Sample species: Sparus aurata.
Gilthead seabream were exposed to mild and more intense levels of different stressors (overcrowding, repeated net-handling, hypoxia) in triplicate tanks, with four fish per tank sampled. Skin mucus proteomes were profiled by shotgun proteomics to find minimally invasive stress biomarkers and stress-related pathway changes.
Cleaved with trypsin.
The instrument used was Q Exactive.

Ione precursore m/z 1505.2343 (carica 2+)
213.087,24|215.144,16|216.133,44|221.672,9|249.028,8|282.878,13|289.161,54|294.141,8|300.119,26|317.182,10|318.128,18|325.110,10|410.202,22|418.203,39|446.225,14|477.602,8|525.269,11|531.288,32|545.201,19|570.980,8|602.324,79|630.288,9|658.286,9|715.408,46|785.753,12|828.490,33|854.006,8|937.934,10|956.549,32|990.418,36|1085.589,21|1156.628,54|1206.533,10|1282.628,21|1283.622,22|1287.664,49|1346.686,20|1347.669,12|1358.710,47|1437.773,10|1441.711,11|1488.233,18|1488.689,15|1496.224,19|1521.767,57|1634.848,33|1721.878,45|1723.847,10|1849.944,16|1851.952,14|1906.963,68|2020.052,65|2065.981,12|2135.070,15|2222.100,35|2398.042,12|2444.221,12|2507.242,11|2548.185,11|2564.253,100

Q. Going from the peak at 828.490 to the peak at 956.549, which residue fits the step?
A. They sit 128.059 apart, and that matches glutamine (Q) (residue mass 128.059).

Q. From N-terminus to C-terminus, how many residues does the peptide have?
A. 27 residues long.

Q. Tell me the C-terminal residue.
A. It is arginine (R).

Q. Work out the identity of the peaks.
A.
y2 289.161
y3 418.203
y4 531.288
y5 602.324
y6 715.408
y7 828.490
y8 956.549
y9 1085.589
y10 1156.628
y11 1287.664
y12 1358.710
y13 1521.767
y14 1634.848
y15 1721.878
y16 1849.944
y17 1906.963
y18 2020.052
y19 2135.070
y20 2222.100
y23 2564.253
y23(2+) 1282.628
b3 318.128
b4 446.225
b9 990.418
b14 1488.689
b2-18 213.087
b3-18 300.119
b5-18 525.269
parent-18(2+) 1496.224
int SK 216.133
int TSK 317.182
int PNMSD 545.201
int PNMSDL 658.286

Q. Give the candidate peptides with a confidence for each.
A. [Acetyl]-STSKPNMSDLGQSLYAMAEQLIALENR [0.99]

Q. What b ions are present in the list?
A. b3, b4, b9 and b14.

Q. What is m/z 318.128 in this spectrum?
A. m/z 318.128: b3, the first 3 residues (STS), charge 1+.

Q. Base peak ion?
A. At m/z 2564.253 the ion is y23, which denotes the last 23 residues (PNMSDLGQSLYAMAEQLIALENR), charge 1+.

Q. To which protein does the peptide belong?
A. Complement C1q-like protein 4 (LOC115589657, A0A671W0R3), residues 2 to 28.